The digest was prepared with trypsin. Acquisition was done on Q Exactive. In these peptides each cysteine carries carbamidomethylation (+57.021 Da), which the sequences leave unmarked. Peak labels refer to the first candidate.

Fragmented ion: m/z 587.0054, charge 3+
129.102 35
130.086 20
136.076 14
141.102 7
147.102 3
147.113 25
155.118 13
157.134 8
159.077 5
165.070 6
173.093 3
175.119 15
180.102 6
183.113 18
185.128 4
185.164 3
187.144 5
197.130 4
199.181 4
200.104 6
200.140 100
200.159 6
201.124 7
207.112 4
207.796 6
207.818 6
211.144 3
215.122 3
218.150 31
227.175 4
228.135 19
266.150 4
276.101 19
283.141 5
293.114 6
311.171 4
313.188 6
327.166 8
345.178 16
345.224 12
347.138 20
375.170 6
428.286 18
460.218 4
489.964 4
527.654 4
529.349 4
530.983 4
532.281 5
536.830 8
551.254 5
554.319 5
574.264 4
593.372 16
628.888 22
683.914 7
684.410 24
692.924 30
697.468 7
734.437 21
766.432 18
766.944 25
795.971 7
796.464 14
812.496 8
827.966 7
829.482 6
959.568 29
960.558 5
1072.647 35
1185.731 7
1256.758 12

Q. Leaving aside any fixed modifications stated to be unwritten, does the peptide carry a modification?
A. Yes. Modification entry: oxidation on M3.

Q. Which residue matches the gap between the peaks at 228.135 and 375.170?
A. With a residue mass of 147.035, methionine (M) with oxidation matches the gap of 147.035.

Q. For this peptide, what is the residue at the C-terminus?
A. K (lysine).

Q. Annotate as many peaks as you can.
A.
  147.113 y1
  218.150 y2
  428.286 y4
  697.468 y6
  812.496 y7
  959.568 y8
  1072.647 y9
  536.830 y9^2
  1185.731 y10
  593.372 y10^2
  1256.758 y11
  628.888 y11^2
  692.924 y12^2
  766.432 y13^2
  228.135 b2
  375.170 b3
  574.264 b5
  129.102 y1-H2O
  130.086 y1-NH3
  201.124 y2-NH3
  683.914 y12-H2O^2
  684.410 y12-NH3^2
  734.437 y13-CH4SO^2
  311.171 b3-CH4SO
  200.140 a2
  157.134 internal AI-CO
  185.128 internal AI
  199.181 internal IL-CO
  200.104 internal QA
  211.144 internal LP
  227.175 internal IL
  276.101 internal M[+15.9949]Q
  313.188 internal QAI
  347.138 internal M[+15.9949]QA

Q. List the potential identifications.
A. NLM[+15.9949]QAILFDRLPIAK (prob. 99%)

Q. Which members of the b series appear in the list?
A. b2, b3 and b5.

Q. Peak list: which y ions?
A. y1, y2, y4, y6, y7, y8, y9, y10, y11, y12 and y13.